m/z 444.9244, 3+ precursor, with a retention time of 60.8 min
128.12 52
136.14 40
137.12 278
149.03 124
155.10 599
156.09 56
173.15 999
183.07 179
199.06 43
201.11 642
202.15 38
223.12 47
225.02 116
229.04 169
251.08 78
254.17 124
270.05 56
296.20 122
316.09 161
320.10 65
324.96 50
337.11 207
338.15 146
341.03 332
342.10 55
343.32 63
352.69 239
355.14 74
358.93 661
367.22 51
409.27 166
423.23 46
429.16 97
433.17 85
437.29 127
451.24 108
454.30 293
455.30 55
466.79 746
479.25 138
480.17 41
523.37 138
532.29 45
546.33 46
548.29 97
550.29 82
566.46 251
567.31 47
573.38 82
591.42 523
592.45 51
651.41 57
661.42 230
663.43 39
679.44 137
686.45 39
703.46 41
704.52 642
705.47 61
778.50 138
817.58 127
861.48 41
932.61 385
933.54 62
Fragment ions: 155.10 y1 +K[+8.0142] | 254.17 y2 +V | 367.22 y3 +I | 454.30 y4 +S | 591.42 y5 +H | 296.20 y5²⁺ | 704.52 y6 +L | 352.69 y6²⁺ | 817.58 y7 +I | 409.27 y7²⁺ | 932.61 y8 +D | 466.79 y8²⁺ | 523.37 y9²⁺ +I | 201.11 b2 +EA | 137.12 y1-H2O | 437.29 y4-NH3 | 573.38 y5-H2O | 686.45 y6-H2O | 183.07 b2-H2O | 270.05 b3-H2O | 861.48 b8-H2O | 173.15 a2 | 455.30 y4 13C | 592.45 y5 13C | 705.47 y6 13C | 933.54 y8 13C
Candidates:
1. EASIDILHSIVK[+8.0142]	99%
Elemental formula: C53[13C]6H101N13[15N]2O19
Theoretical neutral mass: 1331.7540 Da
Explained intensity: 61%
Taxon: Homo sapiens
Order not shown by the fragments: E1-A2

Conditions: Organism(s): Homo sapiens. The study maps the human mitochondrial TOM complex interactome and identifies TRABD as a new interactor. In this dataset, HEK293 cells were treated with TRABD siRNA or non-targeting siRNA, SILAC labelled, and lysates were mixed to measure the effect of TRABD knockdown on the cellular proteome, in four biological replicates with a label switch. Experimental condition: strain: HEK293 Flp-In T-REx; material: whole cell lysate; medium: SILAC DMEM high glucose with 10% dialyzed FBS; time: 72 h after siRNA transfection; silac mix: TRABD siRNA versus non-targeting siRNA. Proteins were subjected to digestion with trypsin. Instrument: Orbitrap Ascend; fragmentation: HCD. MS2 resolution: low (0.5 m/z tolerance).